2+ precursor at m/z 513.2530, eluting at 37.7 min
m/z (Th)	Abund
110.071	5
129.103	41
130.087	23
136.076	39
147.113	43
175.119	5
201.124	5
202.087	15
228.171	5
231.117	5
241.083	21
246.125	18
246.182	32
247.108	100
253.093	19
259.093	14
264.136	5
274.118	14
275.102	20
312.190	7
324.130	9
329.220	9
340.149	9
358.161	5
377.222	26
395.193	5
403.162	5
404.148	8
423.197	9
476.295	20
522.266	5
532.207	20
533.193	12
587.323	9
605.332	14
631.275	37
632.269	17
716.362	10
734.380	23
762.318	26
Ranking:
  QYEEVMVK, very strong, 99%
Modifications: none; Matched intensity: 68%; Bond coverage: 6 of 7; Organism: Homo sapiens; Observed mass: 1024.491 Da; Order not fixed by the main ion series: Q1-Y2
Peak labels:
129.103: y1-H2O+
130.087: y1-NH3+
136.076: imm. Y
147.113: y1+
228.171: y2-H2O+
231.117: int. VM
241.083: int. EE-H2O
246.182: y2+
259.093: int. EE
264.136: a2+
274.118: b2-H2O+
275.102: b2-NH3+
340.149: int. EEV-H2O
358.161: int. EEV
377.222: y3+
403.162: b3-H2O+
404.148: b3-NH3+
476.295: y4+
532.207: b4-H2O+
533.193: b4-NH3+
587.323: y5-H2O+
605.332: y5+
631.275: b5-H2O+
716.362: y6-H2O+
734.380: y6+
762.318: b6-H2O+

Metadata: Sample origin: Homo sapiens. Peptides were generated by digestion with trypsin. Precursor fragmentation: HCD.